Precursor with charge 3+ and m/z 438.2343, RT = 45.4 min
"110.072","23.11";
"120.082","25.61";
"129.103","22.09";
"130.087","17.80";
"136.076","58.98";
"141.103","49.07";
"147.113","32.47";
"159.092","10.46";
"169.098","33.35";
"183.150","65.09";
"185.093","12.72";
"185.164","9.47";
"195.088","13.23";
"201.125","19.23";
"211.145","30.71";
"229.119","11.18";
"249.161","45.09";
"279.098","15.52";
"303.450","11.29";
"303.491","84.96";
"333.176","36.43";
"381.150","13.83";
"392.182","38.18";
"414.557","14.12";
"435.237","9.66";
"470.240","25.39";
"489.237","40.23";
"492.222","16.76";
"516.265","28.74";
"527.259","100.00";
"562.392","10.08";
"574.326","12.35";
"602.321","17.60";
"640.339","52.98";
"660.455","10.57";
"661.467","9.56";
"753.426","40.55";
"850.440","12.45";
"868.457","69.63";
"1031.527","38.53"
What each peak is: 110.072 [imm(H)]; 129.103 [y1-H2O]; 130.087 [y1-NH3]; 136.076 [imm(Y)]; 141.103 [a2]; 147.113 [y1]; 169.098 [b2]; 183.150 [int. PL-CO]; 195.088 [int. GH]; 201.125 [int. DL-CO]; 211.145 [int. PL]; 229.119 [int. DL]; 279.098 [int. YD]; 333.176 [y3]; 381.150 [int. GHGE]; 392.182 [int. LYD]; 414.557 [y11(3+)]; 470.240 [y4]; 489.237 [int. PLYD]; 516.265 [y9(2+)]; 527.259 [y5]; 602.321 [int. PLYDL]; 640.339 [y6]; 753.426 [y7]; 850.440 [y8-H2O]; 868.457 [y8]; 1031.527 [y9]
Call: APLYDLLGHGEK (99%)
Modified residues: none; Molecular formula: C60H93N15O18; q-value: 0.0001; Order not fixed by the main ion series: G10-E11

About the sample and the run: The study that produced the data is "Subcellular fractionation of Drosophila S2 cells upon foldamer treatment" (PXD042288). The biological material was derived from Drosophila melanogaster. Recorded for this sample: material: cultured cells; medium: Schneider's Drosophila medium; time: 48 h. Protein cleavage by trypsin. The spectra come from Q Exactive HF, and fragmentation was by HCD.